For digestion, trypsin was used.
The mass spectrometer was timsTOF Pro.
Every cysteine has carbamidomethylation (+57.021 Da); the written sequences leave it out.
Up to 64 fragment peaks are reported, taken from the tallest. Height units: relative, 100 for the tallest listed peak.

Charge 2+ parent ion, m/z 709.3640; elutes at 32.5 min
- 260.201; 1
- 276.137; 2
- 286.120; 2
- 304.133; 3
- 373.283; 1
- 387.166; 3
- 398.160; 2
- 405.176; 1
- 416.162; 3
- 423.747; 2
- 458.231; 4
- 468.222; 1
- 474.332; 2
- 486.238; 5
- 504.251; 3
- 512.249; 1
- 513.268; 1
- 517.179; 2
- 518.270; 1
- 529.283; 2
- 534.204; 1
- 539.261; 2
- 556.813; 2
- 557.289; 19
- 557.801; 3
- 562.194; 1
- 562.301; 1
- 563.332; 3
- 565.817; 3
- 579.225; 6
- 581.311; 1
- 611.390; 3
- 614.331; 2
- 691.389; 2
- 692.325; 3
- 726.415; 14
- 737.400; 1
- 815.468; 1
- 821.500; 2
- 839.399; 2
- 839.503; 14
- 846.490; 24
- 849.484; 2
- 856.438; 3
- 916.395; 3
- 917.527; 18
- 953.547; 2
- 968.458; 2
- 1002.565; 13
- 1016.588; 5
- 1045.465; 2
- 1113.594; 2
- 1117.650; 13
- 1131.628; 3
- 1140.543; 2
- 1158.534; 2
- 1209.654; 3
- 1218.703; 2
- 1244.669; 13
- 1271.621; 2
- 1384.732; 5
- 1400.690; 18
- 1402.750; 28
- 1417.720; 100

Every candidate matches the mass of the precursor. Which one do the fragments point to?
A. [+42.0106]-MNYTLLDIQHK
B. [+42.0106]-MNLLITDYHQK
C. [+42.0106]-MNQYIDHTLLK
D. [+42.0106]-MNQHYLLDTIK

C, peptide [+42.0106]-MNQYIDHTLLK. b and y ions matched in the spectrum: 3 for A, 3 for B, 13 for C and 7 for D.

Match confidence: 0.99
Peak labels:
ion	m/z
precursor	1417.720
y6	726.415
y7	839.503
y10	1244.669
y8	1002.565
b4	579.225
y5	611.390
b3	416.162
y9^2+	565.817
y10-17^2+	614.331
b10	1271.621
b9	1158.534
y9-17	1113.594
y7-18	821.500
y9-18^2+	556.813
y4	474.332
y2	260.201
b4-17	562.194
y3	373.283